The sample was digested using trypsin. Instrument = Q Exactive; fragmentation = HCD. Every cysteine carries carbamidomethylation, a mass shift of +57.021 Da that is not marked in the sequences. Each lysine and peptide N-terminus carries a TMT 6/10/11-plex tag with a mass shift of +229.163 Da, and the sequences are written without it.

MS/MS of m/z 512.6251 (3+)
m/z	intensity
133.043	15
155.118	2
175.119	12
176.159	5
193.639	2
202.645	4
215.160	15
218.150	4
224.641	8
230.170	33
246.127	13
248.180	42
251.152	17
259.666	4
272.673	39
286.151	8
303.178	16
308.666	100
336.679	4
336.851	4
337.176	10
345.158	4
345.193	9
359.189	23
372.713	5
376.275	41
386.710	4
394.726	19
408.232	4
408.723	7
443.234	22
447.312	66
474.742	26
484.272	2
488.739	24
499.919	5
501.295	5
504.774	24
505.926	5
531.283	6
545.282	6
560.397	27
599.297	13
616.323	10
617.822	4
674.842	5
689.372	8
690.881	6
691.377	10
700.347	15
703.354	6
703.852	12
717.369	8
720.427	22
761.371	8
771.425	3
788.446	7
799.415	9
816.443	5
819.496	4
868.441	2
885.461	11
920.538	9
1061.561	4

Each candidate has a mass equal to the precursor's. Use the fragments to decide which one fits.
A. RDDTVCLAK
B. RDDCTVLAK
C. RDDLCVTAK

RDDTVCLAK, candidate A. Matching the b and y ions to the spectrum gives 17 for A, 11 for B and 9 for C.

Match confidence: 99%
Peak labels: y1 = 376.275; y2 = 447.312; y3 = 560.397; y4 = 720.427; y5 = 819.496; y6 = 920.538; b1^2 = 193.639; b2 = 501.295; b2^2 = 251.152; b3 = 616.323; b3^2 = 308.666; b4 = 717.369; b4^2 = 359.189; b5 = 816.443; b5^2 = 408.723; b6^2 = 488.739; b7^2 = 545.282; b2-NH3 = 484.272; b3-NH3 = 599.297; b4-NH3 = 700.347; b5-NH3 = 799.415; a5 = 788.446; CLA internal = 345.158; immonium C(cam) = 133.043; tag ion = 230.170